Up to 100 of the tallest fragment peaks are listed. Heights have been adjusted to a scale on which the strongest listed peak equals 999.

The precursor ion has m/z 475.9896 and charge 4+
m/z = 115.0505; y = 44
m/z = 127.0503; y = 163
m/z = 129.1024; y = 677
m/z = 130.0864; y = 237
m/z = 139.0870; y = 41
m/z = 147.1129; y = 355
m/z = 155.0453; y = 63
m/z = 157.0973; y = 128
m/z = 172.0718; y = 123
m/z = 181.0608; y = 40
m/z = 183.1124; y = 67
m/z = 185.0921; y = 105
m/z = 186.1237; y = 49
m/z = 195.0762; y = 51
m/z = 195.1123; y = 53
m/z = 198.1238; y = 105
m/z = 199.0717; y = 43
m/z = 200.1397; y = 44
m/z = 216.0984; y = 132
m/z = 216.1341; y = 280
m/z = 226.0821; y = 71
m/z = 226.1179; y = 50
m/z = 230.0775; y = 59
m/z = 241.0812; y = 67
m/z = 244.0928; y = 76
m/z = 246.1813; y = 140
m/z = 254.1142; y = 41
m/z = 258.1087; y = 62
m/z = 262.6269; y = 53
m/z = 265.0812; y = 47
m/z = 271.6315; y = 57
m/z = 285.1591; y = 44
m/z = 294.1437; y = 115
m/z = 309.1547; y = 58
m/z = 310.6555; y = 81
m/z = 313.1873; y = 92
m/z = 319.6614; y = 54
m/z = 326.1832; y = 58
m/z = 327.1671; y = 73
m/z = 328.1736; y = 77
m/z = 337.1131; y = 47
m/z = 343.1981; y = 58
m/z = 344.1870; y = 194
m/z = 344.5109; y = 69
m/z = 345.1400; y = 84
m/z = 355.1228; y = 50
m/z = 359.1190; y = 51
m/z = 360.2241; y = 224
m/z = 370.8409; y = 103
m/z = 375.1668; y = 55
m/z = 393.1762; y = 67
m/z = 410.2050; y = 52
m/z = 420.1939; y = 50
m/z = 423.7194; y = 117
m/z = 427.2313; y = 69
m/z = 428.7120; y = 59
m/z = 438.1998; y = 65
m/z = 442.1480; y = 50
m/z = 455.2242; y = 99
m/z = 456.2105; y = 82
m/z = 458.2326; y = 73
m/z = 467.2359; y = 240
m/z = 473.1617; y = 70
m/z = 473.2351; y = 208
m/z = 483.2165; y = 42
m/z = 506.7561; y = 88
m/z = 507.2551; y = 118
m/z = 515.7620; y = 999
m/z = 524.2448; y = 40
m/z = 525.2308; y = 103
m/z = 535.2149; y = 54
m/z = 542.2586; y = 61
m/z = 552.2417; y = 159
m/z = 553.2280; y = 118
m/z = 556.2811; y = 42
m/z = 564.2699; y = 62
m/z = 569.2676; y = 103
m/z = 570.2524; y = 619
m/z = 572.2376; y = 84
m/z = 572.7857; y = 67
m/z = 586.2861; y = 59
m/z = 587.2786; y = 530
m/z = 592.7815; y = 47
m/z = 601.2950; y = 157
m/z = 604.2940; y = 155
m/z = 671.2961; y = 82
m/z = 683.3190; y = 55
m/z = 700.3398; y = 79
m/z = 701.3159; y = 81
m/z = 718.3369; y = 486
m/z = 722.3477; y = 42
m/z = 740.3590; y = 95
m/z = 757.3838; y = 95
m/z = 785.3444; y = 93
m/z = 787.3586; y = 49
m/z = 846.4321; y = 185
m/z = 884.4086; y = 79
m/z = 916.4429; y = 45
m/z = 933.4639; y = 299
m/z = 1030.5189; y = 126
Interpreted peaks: 515.7620 y(9)++, 129.1024 y(1)-H2O, 570.2524 b(5)-NH3, 587.2786 b(5), 718.3369 y(6), 147.1129 y(1), 933.4639 y(8), 216.1341 b(2), 467.2359 y(8)++, 130.0864 y(1)-NH3, 360.2241 y(3), 473.2351 b(4), 846.4321 y(7), 601.2950 y(11)++, 604.2940 y(5), 246.1813 y(2), 216.0984 int. SQ, 157.0973 int. PS-CO, 1030.5189 y(9), 172.0718 int. GN, 423.7194 y(7)++, 294.1437 b(5)++, 185.0921 int. PS, 198.1238 b(2)-H2O, 569.2676 b(5)-H2O, 455.2242 b(4)-H2O, 757.3838 b(7), 740.3590 b(7)-NH3, 313.1873 int. PSK, 506.7561 y(9)-H2O++, 345.1400 int. SQE, 671.2961 int. PSKNED, 456.2105 b(4)-NH3, 701.3159 y(6)-NH3, 244.0928 int. EN, 327.1671 b(3)-NH3, 226.0821 int. EN-H2O, 473.1617 int. NEDN, 427.2313 int. NPSK, 572.7857 y(10)++, 258.1087 int. QE, 564.2699 y(10)-NH3++, 586.2861 y(5)-H2O, 230.0775 int. DN, 326.1832 b(3)-H2O, 343.1981 y(3)-NH3, 359.1190 int. NED, 592.7815 y(11)-NH3++, 916.4429 y(8)-NH3
Best match: KSQENLGNPSKNEDNVK
Conf.: almost certain, 99%
Elemental formula: C77H129N25O31
Calculated monoisotopic mass: 1899.9286 Da
Precursor mass error: +0.3 ppm
Matched intensity: 71%
Stretches of unproven order: K1-S2, Q3-E4, E13-D14

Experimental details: Experimental condition: run type: standard. Acquired with HCD fragmentation. The peptides are synthetic standards.